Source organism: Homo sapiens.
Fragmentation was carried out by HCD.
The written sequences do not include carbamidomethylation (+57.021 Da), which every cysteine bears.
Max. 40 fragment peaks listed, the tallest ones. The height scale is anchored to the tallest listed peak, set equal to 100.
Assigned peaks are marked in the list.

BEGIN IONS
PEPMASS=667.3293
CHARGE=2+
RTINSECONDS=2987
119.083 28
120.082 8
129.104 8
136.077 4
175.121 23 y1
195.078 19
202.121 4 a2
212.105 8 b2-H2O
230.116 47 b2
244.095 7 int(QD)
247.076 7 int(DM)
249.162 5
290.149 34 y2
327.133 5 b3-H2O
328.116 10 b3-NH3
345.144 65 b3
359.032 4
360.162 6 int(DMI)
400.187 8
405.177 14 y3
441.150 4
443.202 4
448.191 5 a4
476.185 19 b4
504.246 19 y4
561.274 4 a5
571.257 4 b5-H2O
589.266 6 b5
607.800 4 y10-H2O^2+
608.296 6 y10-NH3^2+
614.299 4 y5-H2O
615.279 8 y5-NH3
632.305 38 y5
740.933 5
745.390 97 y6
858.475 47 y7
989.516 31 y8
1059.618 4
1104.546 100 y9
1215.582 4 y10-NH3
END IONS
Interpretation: TQDMILQVDDR
Reliability: 99%
Modifications: none
Chemical formula: C54H92N16O21S
Monoisotopic mass: 1332.6344 Da
Share of listed intensity explained: 86%
Bond coverage: 9 of 10
Protein match: Epidermal growth factor receptor kinase substrate 8 (EPS8, Q12929)
Position in protein: 102-112
Observed mass: 1332.644 Da
Residues whose order the peaks leave open: T1-Q2